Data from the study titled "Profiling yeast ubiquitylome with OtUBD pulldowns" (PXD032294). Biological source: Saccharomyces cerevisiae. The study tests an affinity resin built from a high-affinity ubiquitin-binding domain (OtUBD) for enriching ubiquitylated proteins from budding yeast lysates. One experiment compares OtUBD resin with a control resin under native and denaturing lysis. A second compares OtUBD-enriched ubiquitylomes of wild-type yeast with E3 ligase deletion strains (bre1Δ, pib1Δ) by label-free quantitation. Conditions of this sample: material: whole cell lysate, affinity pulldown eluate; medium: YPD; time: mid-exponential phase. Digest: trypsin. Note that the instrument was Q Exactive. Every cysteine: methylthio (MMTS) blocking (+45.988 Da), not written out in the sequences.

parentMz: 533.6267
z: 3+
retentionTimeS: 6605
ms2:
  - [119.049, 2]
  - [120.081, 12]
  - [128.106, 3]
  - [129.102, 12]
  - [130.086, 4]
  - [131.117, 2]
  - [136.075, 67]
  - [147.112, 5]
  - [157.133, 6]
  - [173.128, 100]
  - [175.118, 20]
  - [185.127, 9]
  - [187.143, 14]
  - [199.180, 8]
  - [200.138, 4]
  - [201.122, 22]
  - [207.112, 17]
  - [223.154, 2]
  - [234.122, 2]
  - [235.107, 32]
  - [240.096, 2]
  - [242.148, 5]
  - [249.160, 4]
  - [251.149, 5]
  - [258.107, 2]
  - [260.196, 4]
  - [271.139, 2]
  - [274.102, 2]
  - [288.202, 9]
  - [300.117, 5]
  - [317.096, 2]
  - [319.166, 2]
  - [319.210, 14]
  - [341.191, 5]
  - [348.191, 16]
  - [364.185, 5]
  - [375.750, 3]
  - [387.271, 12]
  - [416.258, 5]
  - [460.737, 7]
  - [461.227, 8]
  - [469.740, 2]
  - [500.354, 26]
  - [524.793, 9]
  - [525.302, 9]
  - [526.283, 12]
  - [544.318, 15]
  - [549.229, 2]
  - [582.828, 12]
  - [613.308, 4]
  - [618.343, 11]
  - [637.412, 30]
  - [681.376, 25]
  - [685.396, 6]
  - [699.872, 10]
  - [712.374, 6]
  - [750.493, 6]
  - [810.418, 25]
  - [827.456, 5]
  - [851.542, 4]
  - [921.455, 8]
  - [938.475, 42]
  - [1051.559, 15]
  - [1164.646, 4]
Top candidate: SLYALIQEHQQLR, 0.99
Chemical formula: C71H115N21O21
Mass error: +0.4 ppm
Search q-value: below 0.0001
From protein: Protein IFH1 (IFH1, P39520)
Protein positions: 737-749
Order not fixed by the main ion series: S1-L2
Matched peaks: y1 (175.118), y2 (288.202), y3 (416.258), y4 (544.318), y5 (681.376), y5²⁺ (341.191), y6 (810.418), y7 (938.475), y7²⁺ (469.740), y8 (1051.559), y8²⁺ (526.283), y9 (1164.646), y9²⁺ (582.828), y10²⁺ (618.343), y11²⁺ (699.872), b2 (201.122), b3 (364.185), y7-NH3 (921.455), y7-H2O²⁺ (460.737), y7-NH3²⁺ (461.227), a2 (173.128), AL-CO internal (157.133), AL internal (185.127), YA-CO internal (207.112), YA internal (235.107), QE-H2O internal (240.096), IQ internal (242.148), QE internal (258.107), LYA internal (348.191), immonium Y (136.075)